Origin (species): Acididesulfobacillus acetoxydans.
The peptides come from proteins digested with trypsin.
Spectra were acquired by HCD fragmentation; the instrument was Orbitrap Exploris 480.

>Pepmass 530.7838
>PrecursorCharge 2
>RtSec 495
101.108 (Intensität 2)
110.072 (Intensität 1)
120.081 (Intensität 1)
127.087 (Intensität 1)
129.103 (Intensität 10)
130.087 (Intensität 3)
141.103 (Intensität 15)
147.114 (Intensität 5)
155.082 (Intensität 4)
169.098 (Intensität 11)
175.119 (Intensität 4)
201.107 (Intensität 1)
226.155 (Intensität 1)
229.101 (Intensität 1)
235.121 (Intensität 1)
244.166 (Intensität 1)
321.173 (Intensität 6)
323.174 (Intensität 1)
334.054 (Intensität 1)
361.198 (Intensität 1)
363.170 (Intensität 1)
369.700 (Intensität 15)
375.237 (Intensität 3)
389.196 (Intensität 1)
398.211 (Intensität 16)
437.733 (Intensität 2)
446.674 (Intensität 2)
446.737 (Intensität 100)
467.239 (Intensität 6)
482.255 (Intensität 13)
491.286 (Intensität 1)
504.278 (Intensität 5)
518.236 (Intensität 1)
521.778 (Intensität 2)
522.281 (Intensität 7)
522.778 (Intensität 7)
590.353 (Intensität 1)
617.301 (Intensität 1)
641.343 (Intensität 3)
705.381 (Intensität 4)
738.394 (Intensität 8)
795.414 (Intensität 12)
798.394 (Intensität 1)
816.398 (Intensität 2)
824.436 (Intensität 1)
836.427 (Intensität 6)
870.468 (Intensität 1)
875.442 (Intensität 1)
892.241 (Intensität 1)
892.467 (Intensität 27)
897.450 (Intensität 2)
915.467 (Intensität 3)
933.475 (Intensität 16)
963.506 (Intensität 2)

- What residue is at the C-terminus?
  Arginine, i.e. R.

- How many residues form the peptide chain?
  It has 10 residues.

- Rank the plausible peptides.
  PAPGPHEVTR
Posterior probability: 0.99

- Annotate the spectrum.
  - imm H, 110.072
- int. PG-CO, 127.087
- a2, 141.103
- int. PG, 155.082
- b2, 169.098
- y1, 175.119
- int. PH, 235.121
- y5++, 321.173
- b4, 323.174
- y6++, 369.700
- y3, 375.237
- int. PGPH, 389.196
- y7++, 398.211
- y8-H2O++, 437.733
- y8++, 446.737
- y9++, 482.255
- y4, 504.278
- int. PGPHE, 518.236
- precursor-H2O++, 521.778
- y5, 641.343
- y6, 738.394
- y7, 795.414
- y8-NH3, 875.442
- y8, 892.467
- y9, 963.506

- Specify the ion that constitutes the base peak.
  m/z 446.737 is identified as y8++, representing the last 8 residues (PGPHEVTR), charge 2+.

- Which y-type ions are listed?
  y1, y3, y4, y5, y6, y7, y8 and y9.

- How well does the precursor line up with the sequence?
  Against the calculated m/z of 530.7803, the error is +6.5 ppm.